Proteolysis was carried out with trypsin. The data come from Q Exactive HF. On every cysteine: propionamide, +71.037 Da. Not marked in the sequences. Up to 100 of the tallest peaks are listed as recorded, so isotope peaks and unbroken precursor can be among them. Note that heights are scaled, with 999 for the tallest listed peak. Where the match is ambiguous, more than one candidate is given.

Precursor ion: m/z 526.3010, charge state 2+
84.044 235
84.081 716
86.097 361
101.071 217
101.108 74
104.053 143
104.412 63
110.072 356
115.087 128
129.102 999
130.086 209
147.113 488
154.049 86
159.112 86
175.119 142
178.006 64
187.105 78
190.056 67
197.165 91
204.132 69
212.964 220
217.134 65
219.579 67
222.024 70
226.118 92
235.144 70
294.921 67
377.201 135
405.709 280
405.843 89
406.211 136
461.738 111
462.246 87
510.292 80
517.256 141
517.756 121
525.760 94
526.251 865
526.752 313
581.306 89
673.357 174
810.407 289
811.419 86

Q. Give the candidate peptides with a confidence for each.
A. KIHYYSIK
Est. probability: 99%
Alternative assignments: none close

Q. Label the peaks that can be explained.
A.
ion	m/z
imm(K-NH3)	84.081
imm(L/I)	86.097
a1	101.108
imm(H)	110.072
y1-H2O	129.102
y1-NH3	130.086
y1	147.113
y6++	405.709
y6++ isotope	406.211
y7++	462.246
y4	510.292
y5	673.357
y6	810.407

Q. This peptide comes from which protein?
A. Dimethylglycine dehydrogenase (DMGDH, F1MDJ6), residues 107 to 114.

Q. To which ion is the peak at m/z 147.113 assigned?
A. What appears at m/z 147.113 is y1, namely the last residue (K), charge 1+.

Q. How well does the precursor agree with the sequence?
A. Theoretical m/z 526.3004; mass error +1.2 ppm.

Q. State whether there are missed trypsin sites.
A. 1, namely after K1.